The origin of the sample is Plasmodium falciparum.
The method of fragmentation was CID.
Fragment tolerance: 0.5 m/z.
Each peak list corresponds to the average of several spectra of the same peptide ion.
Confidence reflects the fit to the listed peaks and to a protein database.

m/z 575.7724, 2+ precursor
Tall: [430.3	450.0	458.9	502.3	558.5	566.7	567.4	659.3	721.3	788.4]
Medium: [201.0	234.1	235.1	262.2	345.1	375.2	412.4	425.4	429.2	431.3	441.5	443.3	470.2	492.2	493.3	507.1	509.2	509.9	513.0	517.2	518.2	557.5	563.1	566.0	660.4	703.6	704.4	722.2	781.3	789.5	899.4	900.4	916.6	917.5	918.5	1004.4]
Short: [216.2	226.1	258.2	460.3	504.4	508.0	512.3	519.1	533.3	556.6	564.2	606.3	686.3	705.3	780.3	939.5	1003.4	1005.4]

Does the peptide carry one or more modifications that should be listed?
The answer is no.

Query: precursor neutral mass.
Mass (neutral) 1149.530 Da, computed as (m/z − 1.00728) × 2.

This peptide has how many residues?
Its length is 10 residues.

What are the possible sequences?
FSQENDPVSK
ID confidence: near certain, 99%

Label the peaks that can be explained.
234.1 = y2 | 430.3 = y4 | 659.3 = y6 | 788.4 = y7 | 916.6 = y8 | 458.9 = y8^2 | 1003.4 = y9 | 502.3 = y9^2 | 492.2 = b4 | 606.3 = b5 | 721.3 = b6 | 917.5 = b8 | 1004.4 = b9 | 216.2 = y2-18 | 345.1 = b3-18 | 704.4 = b6-17 | 900.4 = b8-17 | 899.4 = b8-18 or y8-17 | 566.7 = parent-18^2 | 431.3 = y4 13C | 660.4 = y6 13C | 705.3 = b6-17 13C | 722.2 = b6 13C | 789.5 = y7 13C | 918.5 = b8 13C | 1005.4 = b9 13C

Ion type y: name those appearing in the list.
y2, y4, y6, y7, y8 and y9.